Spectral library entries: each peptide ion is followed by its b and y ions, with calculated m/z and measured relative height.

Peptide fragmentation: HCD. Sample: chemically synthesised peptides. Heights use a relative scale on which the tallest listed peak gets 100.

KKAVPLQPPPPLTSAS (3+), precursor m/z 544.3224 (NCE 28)
106.05 = 19 = y1
129.10 = 6 = b2²⁺
177.09 = 20 = y2
257.20 = 3 = b2
262.68 = 1 = b5²⁺
264.12 = 7 = y3
319.22 = 8 = b6²⁺
328.23 = 2 = b3
365.17 = 5 = y4
383.25 = 100 = b7²⁺
427.30 = 16 = b4
431.78 = 13 = b8²⁺
480.31 = 17 = b9²⁺
524.36 = 2 = b5
528.83 = 35 = b10²⁺
577.36 = 31 = b11²⁺
633.90 = 49 = b12²⁺
637.44 = 12 = b6
672.36 = 17 = y7
684.42 = 23 = b13²⁺
727.94 = 23 = b14²⁺
763.46 = 11 = b15²⁺
765.50 = 44 = b7
769.41 = 6 = y8
862.55 = 2 = b8
866.46 = 27 = y9

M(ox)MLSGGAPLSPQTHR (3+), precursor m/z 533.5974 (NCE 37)
175.12 = 25 = y1
279.08 = 31 = b2
312.18 = 9 = y2
319.67 = 34 = y5²⁺
363.19 = 12 = y6²⁺
392.17 = 4 = b3
413.23 = 18 = y3
468.26 = 26 = y8²⁺
541.28 = 20 = y4
560.80 = 3 = y11²⁺
593.24 = 6 = b6
604.31 = 2 = y12²⁺
638.34 = 100 = y5
664.28 = 33 = b7
725.37 = 69 = y6
726.37 = 15 = y14²⁺
838.45 = 23 = y7
935.51 = 51 = y8
1120.59 = 5 = y11
1207.62 = 4 = y12

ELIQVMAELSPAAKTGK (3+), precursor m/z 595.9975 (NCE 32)
147.11 = 11 = y1
204.13 = 7 = y2
243.13 = 58 = b2
305.18 = 15 = y3
336.71 = 59 = y7²⁺
356.22 = 9 = b3
380.22 = 18 = y8²⁺
433.28 = 11 = y4
436.76 = 5 = y9²⁺
484.28 = 6 = b4
501.28 = 10 = y10²⁺
504.31 = 14 = y5
536.80 = 23 = y11²⁺
575.35 = 12 = y6
583.34 = 7 = b5
602.32 = 47 = y12²⁺
651.86 = 49 = y13²⁺
672.40 = 100 = y7
714.39 = 5 = b6
715.89 = 35 = y14²⁺
741.41 = 5 = b14²⁺
759.44 = 62 = y8
772.43 = 27 = y15²⁺
785.42 = 7 = b7
872.52 = 26 = y9
914.47 = 9 = b8
1001.56 = 16 = y10
1072.60 = 20 = y11
1203.64 = 14 = y12
1302.71 = 6 = y13